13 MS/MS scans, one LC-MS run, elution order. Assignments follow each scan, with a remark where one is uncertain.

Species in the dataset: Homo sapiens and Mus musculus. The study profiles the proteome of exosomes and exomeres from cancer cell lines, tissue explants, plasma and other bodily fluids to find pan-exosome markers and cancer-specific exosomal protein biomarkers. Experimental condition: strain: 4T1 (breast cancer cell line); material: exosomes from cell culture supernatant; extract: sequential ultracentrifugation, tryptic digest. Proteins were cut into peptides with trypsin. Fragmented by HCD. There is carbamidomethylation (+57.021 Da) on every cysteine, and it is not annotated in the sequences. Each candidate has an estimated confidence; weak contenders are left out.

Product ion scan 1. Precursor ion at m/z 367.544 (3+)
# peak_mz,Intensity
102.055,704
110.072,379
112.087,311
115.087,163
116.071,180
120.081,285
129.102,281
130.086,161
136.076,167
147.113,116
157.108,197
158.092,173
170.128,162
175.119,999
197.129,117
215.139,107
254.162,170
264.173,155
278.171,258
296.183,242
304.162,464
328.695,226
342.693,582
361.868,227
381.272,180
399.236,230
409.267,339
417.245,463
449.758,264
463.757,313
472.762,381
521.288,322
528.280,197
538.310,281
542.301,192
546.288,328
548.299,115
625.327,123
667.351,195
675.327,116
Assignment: RRLEELER
Match confidence: 98%
Share of listed intensity explained: 64%
Order taken from the database: none
Explained peaks:
- 175.119: y1
- 304.162: y2
- 417.245: y3
- 546.288: y4
- 675.327: y5
- 472.762: y7++
- 157.108: b2++
- 278.171: b4++
- 342.693: b5++
- 399.236: b6++
- 463.757: b7++
- 158.092: y1-NH3
- 528.280: y4-H2O
- 296.183: b2-NH3
- 409.267: b3-NH3
- 538.310: b4-NH3
- 667.351: b5-NH3
- 361.868: parent-NH3+++
- 102.055: imm E
- 112.087: imm R-NH3

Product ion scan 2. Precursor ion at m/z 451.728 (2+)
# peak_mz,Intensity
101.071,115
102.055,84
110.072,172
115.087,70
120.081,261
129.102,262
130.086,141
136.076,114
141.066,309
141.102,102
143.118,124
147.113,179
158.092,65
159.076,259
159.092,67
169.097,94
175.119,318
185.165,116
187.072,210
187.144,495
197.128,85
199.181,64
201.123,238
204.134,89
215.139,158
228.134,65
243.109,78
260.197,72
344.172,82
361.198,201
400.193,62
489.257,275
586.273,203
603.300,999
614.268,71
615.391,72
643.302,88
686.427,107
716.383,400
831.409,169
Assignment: ADINQWR
Match confidence: 99%
Share of listed intensity explained: 49%
Order taken from the database: none
Explained peaks:
- 175.119: y1
- 361.198: y2
- 489.257: y3
- 603.300: y4
- 716.383: y5
- 831.409: y6
- 187.072: b2
- 158.092: y1-NH3
- 344.172: y2-NH3
- 586.273: y4-NH3
- 159.076: a2
- 228.134: int. IN
- 243.109: int. NQ
- 101.071: imm Q
- 159.092: imm W

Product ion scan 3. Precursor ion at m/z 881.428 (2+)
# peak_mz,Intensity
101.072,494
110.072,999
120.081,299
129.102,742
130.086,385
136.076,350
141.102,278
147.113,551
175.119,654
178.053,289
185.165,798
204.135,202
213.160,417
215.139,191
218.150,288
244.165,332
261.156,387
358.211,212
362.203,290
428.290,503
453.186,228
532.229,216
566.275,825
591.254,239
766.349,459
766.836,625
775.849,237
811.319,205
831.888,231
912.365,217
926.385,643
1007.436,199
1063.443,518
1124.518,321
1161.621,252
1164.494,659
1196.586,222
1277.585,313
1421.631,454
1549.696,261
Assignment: VLQGSITHCAEPYMR
Match confidence: 99%
Share of listed intensity explained: 58%
Protein match: Dedicator of cytokinesis protein 9 (Dock9, Q8BIK4)
Order taken from the database: G4-S5, A10-E11, P12-M14
Explained peaks:
- 175.119: y1
- 566.275: y4
- 766.349: y6
- 926.385: y7
- 1063.443: y8
- 532.229: y8++
- 1164.494: y9
- 1277.585: y10
- 1421.631: y12
- 1549.696: y13
- 831.888: y14++
- 213.160: b2
- 1196.586: b11
- 766.836: y13-NH3++
- 185.165: a2
- 215.139: int. IT
- 101.072: imm Q
- 110.072: imm H
- 136.076: imm Y

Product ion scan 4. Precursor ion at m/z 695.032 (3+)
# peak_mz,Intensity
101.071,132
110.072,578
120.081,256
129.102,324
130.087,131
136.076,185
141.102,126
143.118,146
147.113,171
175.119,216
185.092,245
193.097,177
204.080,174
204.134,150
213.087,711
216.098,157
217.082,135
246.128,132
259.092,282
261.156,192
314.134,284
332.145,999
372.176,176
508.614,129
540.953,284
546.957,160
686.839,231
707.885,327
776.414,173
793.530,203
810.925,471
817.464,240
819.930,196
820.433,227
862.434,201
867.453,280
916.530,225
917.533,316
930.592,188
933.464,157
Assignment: RLSPLLLHHTMDHSIPDT
Match confidence: 90%
Share of listed intensity explained: 37%
Protein match: Syntenin-2 (Sdcbp2, Q99JZ0)
Order taken from the database: R1-L7, H9-D12, P16-T18
Explained peaks:
- 332.145: y3
- 793.530: b7
- 930.592: b8
- 707.885: b12++
- 776.414: b13++
- 819.930: b14++
- 217.082: y2-H2O
- 314.134: y3-H2O
- 810.925: b14-H2O++
- 110.072: imm H
- 820.433: b14++ 13C

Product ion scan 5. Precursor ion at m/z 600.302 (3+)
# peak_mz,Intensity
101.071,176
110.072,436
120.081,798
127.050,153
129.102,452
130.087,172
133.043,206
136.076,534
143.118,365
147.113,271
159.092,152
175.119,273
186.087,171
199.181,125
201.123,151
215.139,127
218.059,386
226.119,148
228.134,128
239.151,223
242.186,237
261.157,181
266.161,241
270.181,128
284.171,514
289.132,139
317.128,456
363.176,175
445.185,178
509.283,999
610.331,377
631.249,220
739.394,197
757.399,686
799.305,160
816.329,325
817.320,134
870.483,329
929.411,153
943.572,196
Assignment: CGVQADANLLFTPQHK
Match confidence: 99%
Share of listed intensity explained: 76%
Protein match: Fermitin family homolog 1 (Fermt1, P59113)
Order taken from the database: C1-G2, A5-D6, A7-N8, P13-Q14
Explained peaks:
- 147.113: y1
- 284.171: y2
- 509.283: y4
- 610.331: y5
- 757.399: y6
- 870.483: y7
- 218.059: b2
- 317.128: b3
- 445.185: b4
- 631.249: b6
- 816.329: b8
- 929.411: b9
- 129.102: y1-H2O
- 130.087: y1-NH3
- 266.161: y2-H2O
- 739.394: y6-H2O
- 799.305: b8-NH3
- 133.043: a1
- 289.132: a3
- 186.087: int. AN
- 226.119: int. PQ
- 228.134: int. VQ
- 261.157: int. LF
- 363.176: int. PQH
- 101.071: imm Q
- 110.072: imm H
- 120.081: imm F

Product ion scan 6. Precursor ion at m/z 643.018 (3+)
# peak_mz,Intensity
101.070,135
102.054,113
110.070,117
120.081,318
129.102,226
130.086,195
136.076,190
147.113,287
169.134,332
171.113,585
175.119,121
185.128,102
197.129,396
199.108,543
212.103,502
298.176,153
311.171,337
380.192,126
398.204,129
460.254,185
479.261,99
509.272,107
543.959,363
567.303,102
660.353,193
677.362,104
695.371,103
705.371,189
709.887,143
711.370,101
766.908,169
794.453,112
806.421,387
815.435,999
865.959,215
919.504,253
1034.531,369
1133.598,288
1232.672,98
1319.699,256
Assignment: not identified

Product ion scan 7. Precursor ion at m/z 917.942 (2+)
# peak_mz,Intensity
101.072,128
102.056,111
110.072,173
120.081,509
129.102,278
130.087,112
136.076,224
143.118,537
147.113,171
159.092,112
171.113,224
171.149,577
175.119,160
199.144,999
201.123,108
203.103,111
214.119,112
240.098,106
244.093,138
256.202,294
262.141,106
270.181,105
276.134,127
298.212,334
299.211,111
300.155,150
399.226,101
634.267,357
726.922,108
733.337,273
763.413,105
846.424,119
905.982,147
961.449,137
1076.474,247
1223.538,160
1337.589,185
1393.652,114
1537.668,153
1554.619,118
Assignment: VVVAENFDDIVNEEDK
Match confidence: 99%
Share of listed intensity explained: 73%
Protein match: Protein disulfide-isomerase A3 (Pdia3, P27773)
Order taken from the database: A4-E5, N12-E14
Explained peaks:
- 147.113: y1
- 262.141: y2
- 634.267: y5
- 733.337: y6
- 846.424: y7
- 961.449: y8
- 1076.474: y9
- 1223.538: y10
- 1337.589: y11
- 1537.668: y13
- 199.144: b2
- 298.212: b3
- 129.102: y1-H2O
- 130.087: y1-NH3
- 171.149: a2
- 143.118: int. VA-CO
- 171.113: int. VA
- 214.119: int. VN
- 244.093: int. EN
- 270.181: int. VVA
- 300.155: int. VAE
- 399.226: int. VVAE
- 102.056: imm E
- 120.081: imm F

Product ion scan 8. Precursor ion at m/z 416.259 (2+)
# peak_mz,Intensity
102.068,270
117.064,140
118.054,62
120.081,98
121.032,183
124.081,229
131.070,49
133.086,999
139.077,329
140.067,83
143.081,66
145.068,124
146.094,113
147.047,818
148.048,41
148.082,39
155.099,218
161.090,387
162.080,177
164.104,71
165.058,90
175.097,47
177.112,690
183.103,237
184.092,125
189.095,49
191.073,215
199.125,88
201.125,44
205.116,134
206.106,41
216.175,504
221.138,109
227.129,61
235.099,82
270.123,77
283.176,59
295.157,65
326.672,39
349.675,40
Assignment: not identified

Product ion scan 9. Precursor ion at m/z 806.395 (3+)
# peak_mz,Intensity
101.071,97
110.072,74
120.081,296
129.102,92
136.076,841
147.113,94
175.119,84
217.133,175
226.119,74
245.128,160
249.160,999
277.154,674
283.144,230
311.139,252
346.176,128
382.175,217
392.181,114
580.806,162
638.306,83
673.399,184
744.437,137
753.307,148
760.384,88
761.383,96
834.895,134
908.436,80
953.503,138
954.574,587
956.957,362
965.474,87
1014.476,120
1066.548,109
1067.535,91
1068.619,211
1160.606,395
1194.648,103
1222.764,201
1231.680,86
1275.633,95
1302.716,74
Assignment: IYIDPFTYEDPNEAVREFAK
Match confidence: 90%
Share of listed intensity explained: 61%
Order taken from the database: I1-Y2, T7-E9, P11-A19
Explained peaks:
- 147.113: y1
- 1160.606: y10
- 580.806: y10++
- 1275.633: y11
- 834.895: y14++
- 908.436: y15++
- 956.957: y16++
- 1014.476: y17++
- 277.154: b2
- 129.102: y1-H2O
- 249.160: a2
- 217.133: int. PF-CO
- 245.128: int. PF
- 346.176: int. PFT
- 392.181: int. YID
- 753.307: int. PFTYED
- 120.081: imm F
- 136.076: imm Y

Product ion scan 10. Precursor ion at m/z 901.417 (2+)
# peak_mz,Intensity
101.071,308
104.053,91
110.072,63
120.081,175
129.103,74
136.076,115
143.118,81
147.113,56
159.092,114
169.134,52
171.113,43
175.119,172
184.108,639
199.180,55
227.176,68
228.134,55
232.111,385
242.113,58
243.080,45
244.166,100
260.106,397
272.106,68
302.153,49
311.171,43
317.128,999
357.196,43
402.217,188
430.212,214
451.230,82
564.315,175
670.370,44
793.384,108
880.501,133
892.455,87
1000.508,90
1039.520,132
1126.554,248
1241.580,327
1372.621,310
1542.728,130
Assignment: no peptide assigned

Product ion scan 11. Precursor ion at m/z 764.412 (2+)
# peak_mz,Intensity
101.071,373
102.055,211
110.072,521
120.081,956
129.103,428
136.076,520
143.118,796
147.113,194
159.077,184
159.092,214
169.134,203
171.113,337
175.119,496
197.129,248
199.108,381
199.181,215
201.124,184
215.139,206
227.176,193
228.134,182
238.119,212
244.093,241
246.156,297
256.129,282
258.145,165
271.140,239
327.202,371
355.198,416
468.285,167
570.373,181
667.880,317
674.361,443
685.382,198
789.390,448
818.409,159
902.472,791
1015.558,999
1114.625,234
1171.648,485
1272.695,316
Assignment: ASPTGVILDLWEAR
Match confidence: 99%
Share of listed intensity explained: 56%
Protein match: Netrin receptor UNC5B (Unc5b, Q8K1S3)
Order taken from the database: A1-S2, L10-E12
Explained peaks:
- 175.119: y1
- 246.156: y2
- 674.361: y5
- 789.390: y6
- 902.472: y7
- 1015.558: y8
- 1114.625: y9
- 1171.648: y10
- 1272.695: y11
- 685.382: y12++
- 159.077: b2
- 256.129: b3
- 238.119: b3-H2O
- 228.134: a3
- 171.113: int. PT-CO
- 199.108: int. PT
- 199.181: int. IL-CO
- 227.176: int. IL
- 258.145: int. TGV
- 355.198: int. PTGV
- 468.285: int. PTGVI
- 102.055: imm E
- 159.092: imm W

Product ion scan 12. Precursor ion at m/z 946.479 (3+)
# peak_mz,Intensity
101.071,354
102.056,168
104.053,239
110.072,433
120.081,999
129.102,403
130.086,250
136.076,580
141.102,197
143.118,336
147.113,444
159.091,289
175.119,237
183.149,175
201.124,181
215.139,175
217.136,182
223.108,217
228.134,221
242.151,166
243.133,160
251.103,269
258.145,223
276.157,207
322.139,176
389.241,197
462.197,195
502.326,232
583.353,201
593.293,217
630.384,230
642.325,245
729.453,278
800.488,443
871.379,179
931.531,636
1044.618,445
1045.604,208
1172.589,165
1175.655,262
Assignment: SYATGIQAQGGTNINDAMLMAVQLLEK
Match confidence: 99%
Share of listed intensity explained: 65%
Protein match: Inter-alpha-trypsin inhibitor heavy chain H4 (ITIH4, Q3T052)
Order taken from the database: S1-Y2, T4-I6, Q7-A17
Explained peaks:
- 147.113: y1
- 276.157: y2
- 389.241: y3
- 502.326: y4
- 630.384: y5
- 729.453: y6
- 800.488: y7
- 931.531: y8
- 1044.618: y9
- 1175.655: y10
- 251.103: b2
- 322.139: b3
- 593.293: b6
- 129.102: y1-H2O
- 130.086: y1-NH3
- 258.145: y2-H2O
- 462.197: b5-H2O
- 223.108: a2
- 215.139: int. LE-CO
- 228.134: int. NI
- 242.151: int. IQ
- 243.133: int. LE
- 101.071: imm Q
- 102.056: imm E
- 104.053: imm M
- 136.076: imm Y

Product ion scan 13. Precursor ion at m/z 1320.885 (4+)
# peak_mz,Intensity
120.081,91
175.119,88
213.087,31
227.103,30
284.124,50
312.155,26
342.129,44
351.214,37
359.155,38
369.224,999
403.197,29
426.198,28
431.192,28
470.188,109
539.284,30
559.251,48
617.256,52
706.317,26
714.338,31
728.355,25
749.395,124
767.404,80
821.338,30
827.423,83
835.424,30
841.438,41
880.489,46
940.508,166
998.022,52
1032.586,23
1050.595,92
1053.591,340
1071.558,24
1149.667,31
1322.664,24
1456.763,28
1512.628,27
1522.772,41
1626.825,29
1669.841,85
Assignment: none found